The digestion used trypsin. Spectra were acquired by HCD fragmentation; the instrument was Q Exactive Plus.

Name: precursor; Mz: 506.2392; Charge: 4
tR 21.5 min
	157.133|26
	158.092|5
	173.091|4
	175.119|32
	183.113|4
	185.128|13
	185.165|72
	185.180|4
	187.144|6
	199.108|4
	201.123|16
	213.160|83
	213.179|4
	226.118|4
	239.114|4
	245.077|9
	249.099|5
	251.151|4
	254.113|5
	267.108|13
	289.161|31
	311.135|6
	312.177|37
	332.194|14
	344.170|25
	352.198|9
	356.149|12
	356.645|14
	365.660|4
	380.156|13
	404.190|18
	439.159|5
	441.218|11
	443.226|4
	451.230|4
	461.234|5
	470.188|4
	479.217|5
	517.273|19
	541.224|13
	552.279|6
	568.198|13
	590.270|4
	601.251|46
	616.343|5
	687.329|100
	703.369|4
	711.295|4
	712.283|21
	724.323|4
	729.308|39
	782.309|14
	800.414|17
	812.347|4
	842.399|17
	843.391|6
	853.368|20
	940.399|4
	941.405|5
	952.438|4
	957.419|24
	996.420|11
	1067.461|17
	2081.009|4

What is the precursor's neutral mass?
2020.928 Da, which is the difference m/z − 1.00728 multiplied by 4.

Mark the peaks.
175.119: y1 +R
312.177: y2 +H
441.218: y3 +E
601.251: y4 +C(cam)
729.308: y5 +Q
842.399: y6 +I
957.419: y7 +D
479.217: y7++
812.347: y13++
185.128: b2 +LA
158.092: y1-NH3
711.295: y5-H2O
712.283: y5-NH3
356.149: y5-H2O++
356.645: y5-NH3++
940.399: y7-NH3
157.133: a2
352.198: internal-TLH
439.159: internal-HEGD

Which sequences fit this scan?
LATLHEGDEVDIQC(cam)EHR (prob. 99%)

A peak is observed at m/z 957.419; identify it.
The annotation at m/z 957.419 is y7, which stands for the last 7 residues (DIQCEHR), charge 1+.

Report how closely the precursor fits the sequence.
The deviation from the calculated m/z of 506.2391 is +0.2 ppm.